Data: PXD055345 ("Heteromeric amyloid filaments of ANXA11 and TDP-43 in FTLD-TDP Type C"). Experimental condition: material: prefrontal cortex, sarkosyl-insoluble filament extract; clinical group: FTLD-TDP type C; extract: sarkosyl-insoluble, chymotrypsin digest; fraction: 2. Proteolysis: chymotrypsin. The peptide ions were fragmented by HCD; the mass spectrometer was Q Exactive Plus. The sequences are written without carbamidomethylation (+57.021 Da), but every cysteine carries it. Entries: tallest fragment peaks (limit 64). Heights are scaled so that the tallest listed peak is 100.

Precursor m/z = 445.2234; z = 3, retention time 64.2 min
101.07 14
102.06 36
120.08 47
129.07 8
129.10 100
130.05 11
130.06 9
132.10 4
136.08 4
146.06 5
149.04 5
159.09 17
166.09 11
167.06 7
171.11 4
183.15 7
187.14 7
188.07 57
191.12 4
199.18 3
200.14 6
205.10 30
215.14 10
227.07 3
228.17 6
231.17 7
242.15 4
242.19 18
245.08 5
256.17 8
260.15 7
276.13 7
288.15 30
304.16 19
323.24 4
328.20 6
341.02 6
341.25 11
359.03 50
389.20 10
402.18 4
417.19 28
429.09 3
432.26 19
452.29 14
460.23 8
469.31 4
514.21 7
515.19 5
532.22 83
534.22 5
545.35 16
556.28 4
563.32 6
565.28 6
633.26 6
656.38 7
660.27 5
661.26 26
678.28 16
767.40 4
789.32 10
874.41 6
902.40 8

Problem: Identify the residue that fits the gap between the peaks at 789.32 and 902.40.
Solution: Measured gap 113.08 versus residue mass 113.08: a match to leucine or isoleucine (L/I).

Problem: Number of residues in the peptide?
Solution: Its length is 10 residues.

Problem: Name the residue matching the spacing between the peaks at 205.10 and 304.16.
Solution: For a gap of 99.06, the match is valine (V), with residue mass 99.07.

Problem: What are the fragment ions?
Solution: imm(Q) at 101.07, imm(E) at 102.06, imm(W) at 159.09, y1 at 205.10, a2 at 260.15, b2 at 288.15, y2 at 304.16, int. LKV at 341.25, a3 at 389.20, b3 at 417.19, y3 at 432.26, int. QLKV at 469.31, b4-H2O at 514.21, b4-NH3 at 515.19, b4 at 532.22, y4 at 545.35, b9-H2O^2+ at 556.28, b9^2+ at 565.28, a5 at 633.26, y5-NH3 at 656.38, b5 at 661.26, b6 at 789.32, a7 at 874.41, b7 at 902.40

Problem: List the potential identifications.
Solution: RMEDEQLKVW
Confidence: very strong
Not ruled out: none found

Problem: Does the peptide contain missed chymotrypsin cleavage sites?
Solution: The enzyme failed to cut after L7, giving a count of 1.